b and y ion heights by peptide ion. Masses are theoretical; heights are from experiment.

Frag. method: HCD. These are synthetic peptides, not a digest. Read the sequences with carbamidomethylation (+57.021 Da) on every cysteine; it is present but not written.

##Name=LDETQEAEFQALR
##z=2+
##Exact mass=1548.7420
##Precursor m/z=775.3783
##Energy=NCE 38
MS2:
#1 1436.665,"5" [y12]
#2 1321.638,"9" [y11]
#3 1192.596,"28" [y10]
#4 1091.548,"43" [y9]
#5 963.489,"87" [y8]
#6 834.447,"100" [y7]
#7 763.410,"51" [y6]
#8 716.310,"2" [b6]
#9 634.367,"71" [y5]
#10 487.299,"26" [y4]
#11 459.209,"8" [b4]
#12 359.240,"27" [y3]
#13 358.161,"18" [b3]
#14 288.203,"15" [y2]
#15 229.118,"74" [b2]
#16 175.119,"50" [y1]

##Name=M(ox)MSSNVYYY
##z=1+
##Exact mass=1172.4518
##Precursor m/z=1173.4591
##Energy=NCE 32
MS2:
#1 992.385,"5" [b8]
#2 829.322,"10" [b7]
#3 666.259,"61" [b6]
#4 567.190,"46" [b5]
#5 508.208,"5" [y3]
#6 453.147,"14" [b4]
#7 366.115,"42" [b3]
#8 345.145,"13" [y2]
#9 279.083,"100" [b2]
#10 182.081,"3" [y1]

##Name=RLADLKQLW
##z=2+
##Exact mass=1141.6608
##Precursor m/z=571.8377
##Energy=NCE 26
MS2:
#1 938.578,"7" [b8]
#2 825.494,"28" [b7]
#3 697.436,"39" [b6]
#4 687.419,"10" [y5]
#5 574.335,"3" [y4]
#6 569.341,"20" [b5]
#7 469.793,"100" [b8(2+)]
#8 456.257,"22" [b4]
#9 446.240,"6" [y3]
#10 413.251,"16" [b7(2+)]
#11 341.230,"3" [b3]
#12 318.181,"32" [y2]
#13 205.097,"15" [y1]

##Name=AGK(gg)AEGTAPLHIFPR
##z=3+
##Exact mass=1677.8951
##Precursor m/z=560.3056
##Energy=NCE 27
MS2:
#1 1108.626,"3" [y10]
#2 1010.527,"3" [b10]
#3 950.557,"4" [y8]
#4 879.520,"26" [y7]
#5 804.436,"2" [y14(2+)]
#6 800.390,"7" [b8]
#7 782.467,"3" [y6]
#8 775.926,"3" [y13(2+)]
#9 729.353,"4" [b7]
#10 669.383,"20" [y5]
#11 654.857,"100" [y12(2+)]
#12 630.838,"2" [b12(2+)]
#13 628.305,"2" [b6]
#14 619.338,"49" [y11(2+)]
#15 574.296,"6" [b11(2+)]
#16 571.283,"10" [b5]
#17 554.817,"45" [y10(2+)]
#18 532.324,"26" [y4]
#19 526.306,"6" [y9(2+)]
#20 475.782,"13" [y8(2+)]
#21 449.225,"1" [b9(2+)]
#22 442.241,"17" [b4]
#23 440.264,"39" [y7(2+)]
#24 419.240,"20" [y3]
#25 400.698,"1" [b8(2+)]
#26 391.737,"1" [y6(2+)]
#27 371.204,"59" [b3]
#28 335.195,"23" [y5(2+)]
#29 272.172,"7" [y2]
#30 175.119,"3" [y1]
#31 129.066,"3" [b2]

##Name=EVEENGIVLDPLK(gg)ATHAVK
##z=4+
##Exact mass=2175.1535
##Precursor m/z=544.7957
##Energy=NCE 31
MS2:
#1 1193.664,"6" [y10]
#2 1078.637,"9" [y9]
#3 981.584,"2" [y8]
#4 868.500,"7" [y7]
#5 845.486,"3" [y15(2+)]
#6 788.464,"4" [y14(2+)]
#7 771.352,"6" [b7]
#8 703.412,"61" [y12(2+)]
#9 658.268,"20" [b6]
#10 653.878,"41" [y11(2+)]
#11 626.362,"10" [y6]
#12 597.336,"44" [y10(2+)]
#13 555.325,"4" [y5]
#14 539.822,"100" [y9(2+)]
#15 491.296,"4" [y8(2+)]
#16 469.277,"3" [y12(3+)]
#17 454.277,"3" [y4]
#18 436.254,"1" [y11(3+)]
#19 434.754,"3" [y7(2+)]
#20 360.217,"7" [y9(3+)]
#21 317.218,"3" [y3]
#22 246.181,"2" [y2]
#23 229.118,"8" [b2]
#24 147.113,"8" [y1]

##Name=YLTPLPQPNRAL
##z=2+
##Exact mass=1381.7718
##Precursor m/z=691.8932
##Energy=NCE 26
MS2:
#1 1106.632,"23" [y10]
#2 1005.584,"91" [y9]
#3 908.531,"7" [y8]
#4 813.451,"3" [b7]
#5 795.447,"100" [y7]
#6 698.394,"3" [y6]
#7 626.346,"2" [b11(2+)]
#8 588.339,"10" [b5]
#9 570.336,"35" [y5]
#10 553.819,"71" [y10(2+)]
#11 503.296,"59" [y9(2+)]
#12 475.255,"2" [b4]
#13 454.769,"7" [y8(2+)]
#14 398.227,"49" [y7(2+)]
#15 378.202,"34" [b3]
#16 277.155,"51" [b2]